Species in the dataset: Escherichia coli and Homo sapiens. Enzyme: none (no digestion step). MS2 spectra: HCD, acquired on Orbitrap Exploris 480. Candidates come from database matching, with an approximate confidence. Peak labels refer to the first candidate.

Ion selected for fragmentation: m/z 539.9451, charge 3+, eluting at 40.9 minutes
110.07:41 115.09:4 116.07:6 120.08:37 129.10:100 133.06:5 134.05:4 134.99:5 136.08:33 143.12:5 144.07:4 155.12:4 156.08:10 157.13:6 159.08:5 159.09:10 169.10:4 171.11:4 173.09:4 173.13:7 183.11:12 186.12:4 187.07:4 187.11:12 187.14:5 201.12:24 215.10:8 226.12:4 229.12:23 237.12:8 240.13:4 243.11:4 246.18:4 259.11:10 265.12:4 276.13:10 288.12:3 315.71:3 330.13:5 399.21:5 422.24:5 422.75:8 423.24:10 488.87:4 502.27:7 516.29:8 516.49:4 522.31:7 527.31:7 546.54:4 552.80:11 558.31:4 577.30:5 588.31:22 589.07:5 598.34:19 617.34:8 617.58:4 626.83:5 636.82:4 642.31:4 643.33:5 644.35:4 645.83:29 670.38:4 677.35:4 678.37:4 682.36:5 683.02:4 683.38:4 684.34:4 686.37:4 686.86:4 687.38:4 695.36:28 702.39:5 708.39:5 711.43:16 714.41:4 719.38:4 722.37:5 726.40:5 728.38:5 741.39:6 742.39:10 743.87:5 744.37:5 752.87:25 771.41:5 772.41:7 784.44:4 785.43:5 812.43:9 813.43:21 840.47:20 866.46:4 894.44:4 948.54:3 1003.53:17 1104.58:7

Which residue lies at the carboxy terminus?
Histidine, i.e. H.

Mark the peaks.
{"156.08": "y1 +H", "243.11": "y2 +S", "399.21": "y3 +R", "527.31": "y4 +K", "598.34": "y5 +A", "711.43": "y6 +I", "840.47": "y7 +E", "1003.53": "y8 +Y", "502.27": "y8++", "1104.58": "y9 +T", "552.80": "y9++", "588.31": "y10++ +A", "645.83": "y11++ +D", "695.36": "y12++ +V", "752.87": "y13++ +D", "229.12": "b2 +LD", "636.82": "y11-H2O++", "743.87": "y13-H2O++", "201.12": "a2", "288.12": "int(DAT)", "330.13": "int(DVD)", "110.07": "H immonium", "136.08": "Y immonium", "744.37": "y13-H2O++ iso1"}

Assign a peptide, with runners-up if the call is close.
LDVDATYEIAKRSH (99%)

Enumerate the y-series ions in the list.
y1, y2, y3, y4, y5, y6, y7, y8, y9, y10, y11, y12 and y13.